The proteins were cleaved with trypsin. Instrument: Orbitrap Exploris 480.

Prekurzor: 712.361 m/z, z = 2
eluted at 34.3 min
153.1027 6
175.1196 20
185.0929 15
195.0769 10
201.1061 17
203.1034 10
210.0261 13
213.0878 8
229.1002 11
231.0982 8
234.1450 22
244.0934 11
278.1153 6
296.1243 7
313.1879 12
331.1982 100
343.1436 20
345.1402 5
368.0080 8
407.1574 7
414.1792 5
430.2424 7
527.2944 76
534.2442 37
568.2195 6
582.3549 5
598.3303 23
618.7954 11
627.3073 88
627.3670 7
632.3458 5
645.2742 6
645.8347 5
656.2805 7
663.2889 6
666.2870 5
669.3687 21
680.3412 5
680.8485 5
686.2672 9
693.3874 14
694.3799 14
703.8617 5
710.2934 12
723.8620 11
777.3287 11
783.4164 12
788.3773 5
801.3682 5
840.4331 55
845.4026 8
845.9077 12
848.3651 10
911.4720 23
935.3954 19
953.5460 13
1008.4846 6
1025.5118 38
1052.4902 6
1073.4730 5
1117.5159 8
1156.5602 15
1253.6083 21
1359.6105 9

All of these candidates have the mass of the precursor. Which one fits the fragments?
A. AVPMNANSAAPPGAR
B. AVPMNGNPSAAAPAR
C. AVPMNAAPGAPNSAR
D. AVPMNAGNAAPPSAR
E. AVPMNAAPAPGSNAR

Choice D (AVPMNAGNAAPPSAR).

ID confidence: 0.99
Ions assigned: 153.1027 = b2-H2O, 175.1196 = y1, 185.0929 = internal-PS, 201.1061 = internal-PM-CO, 229.1002 = internal-PM, 343.1436 = internal-PMN, 414.1792 = internal-PMNA, 430.2424 = y4, 527.2944 = y5, 598.3303 = y6, 618.7954 = y13-NH3(2+), 627.3073 = y13(2+), 669.3687 = y7, 783.4164 = y8, 840.4331 = y9, 911.4720 = y10, 1008.4846 = y11-NH3, 1025.5118 = y11, 1156.5602 = y12, 1253.6083 = y13